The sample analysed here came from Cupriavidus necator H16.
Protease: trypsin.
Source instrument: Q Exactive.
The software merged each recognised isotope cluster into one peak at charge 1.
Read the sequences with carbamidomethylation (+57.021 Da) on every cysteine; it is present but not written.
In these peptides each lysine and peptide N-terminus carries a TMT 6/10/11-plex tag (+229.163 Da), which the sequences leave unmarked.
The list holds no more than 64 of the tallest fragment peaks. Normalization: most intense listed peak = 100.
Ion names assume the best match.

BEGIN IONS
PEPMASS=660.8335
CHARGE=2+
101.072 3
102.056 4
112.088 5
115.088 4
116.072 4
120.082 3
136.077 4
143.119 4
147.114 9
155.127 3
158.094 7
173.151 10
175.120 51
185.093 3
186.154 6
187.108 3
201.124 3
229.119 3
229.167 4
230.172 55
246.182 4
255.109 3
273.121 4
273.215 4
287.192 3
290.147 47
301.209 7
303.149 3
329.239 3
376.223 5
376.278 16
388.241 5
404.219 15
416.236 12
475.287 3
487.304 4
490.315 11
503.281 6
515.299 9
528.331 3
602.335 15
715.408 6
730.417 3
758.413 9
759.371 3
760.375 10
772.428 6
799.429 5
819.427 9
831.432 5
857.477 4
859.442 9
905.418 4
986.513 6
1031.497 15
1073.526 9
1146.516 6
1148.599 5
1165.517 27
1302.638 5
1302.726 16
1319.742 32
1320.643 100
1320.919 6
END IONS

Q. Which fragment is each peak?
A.
* 230.172 = cleaved tag
* 175.120 = y1
* 290.147 = y2
* 602.335 = b4
* 416.236 = b2
* 515.299 = b3
* 158.094 = y1-NH3
* 715.408 = b5
* 772.428 = b6
* 112.088 = imm(R-NH3)
* 388.241 = a2
* 905.418 = y9
* 273.121 = y2-NH3
* 487.304 = a3
* 102.056 = imm(E)
* 287.192 = b1

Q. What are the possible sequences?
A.
- GEVSIGSGDDR | very strong, 99%

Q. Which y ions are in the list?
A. y1, y2 and y9.